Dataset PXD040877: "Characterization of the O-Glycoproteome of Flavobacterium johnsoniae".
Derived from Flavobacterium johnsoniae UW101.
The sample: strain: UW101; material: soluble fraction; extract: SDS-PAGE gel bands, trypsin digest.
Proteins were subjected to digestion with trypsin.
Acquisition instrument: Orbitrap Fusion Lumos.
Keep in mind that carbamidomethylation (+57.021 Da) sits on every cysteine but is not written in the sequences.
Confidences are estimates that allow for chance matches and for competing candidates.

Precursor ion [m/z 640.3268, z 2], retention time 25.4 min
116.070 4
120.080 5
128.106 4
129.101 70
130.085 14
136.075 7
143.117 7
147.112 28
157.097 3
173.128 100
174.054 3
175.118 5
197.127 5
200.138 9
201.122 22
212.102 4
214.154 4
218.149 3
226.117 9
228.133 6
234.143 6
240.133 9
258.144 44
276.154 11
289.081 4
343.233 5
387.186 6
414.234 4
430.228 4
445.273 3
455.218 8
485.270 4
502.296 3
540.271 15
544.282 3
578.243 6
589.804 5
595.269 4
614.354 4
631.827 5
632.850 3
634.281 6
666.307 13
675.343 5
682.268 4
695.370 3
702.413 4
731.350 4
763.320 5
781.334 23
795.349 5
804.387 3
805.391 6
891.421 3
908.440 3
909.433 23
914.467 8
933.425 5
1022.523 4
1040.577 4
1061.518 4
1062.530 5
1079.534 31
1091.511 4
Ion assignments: [(147.11, "y1 +K"), (276.15, "y2 +E"), (595.27, "y4 +W(kyn)E"), (666.31, "y5 +A"), (781.33, "y6 +D"), (909.43, "y7 +K"), (455.22, "y7²⁺"), (1079.53, "y9 +GL"), (540.27, "y9²⁺"), (589.80, "y10²⁺ +V"), (201.12, "b2 +TV"), (258.14, "b3 +G"), (614.35, "b6 +LKD"), (129.10, "y1-H2O"), (130.09, "y1-NH3"), (387.19, "y3-H2O"), (578.24, "y4-NH3"), (763.32, "y6-H2O"), (891.42, "y7-H2O"), (1061.52, "y9-H2O"), (240.13, "b3-H2O"), (173.13, "a2"), (157.10, "VG internal"), (414.23, "GLKD internal"), (1062.53, "y9-H2O iso1")]
Potential peptides:
#1 TVGLKDAW(kyn)EEK (90%)
Bond coverage: 9 of 10; Precursor neutral mass: 1278.639 Da; Stretches of unproven order: W8-E9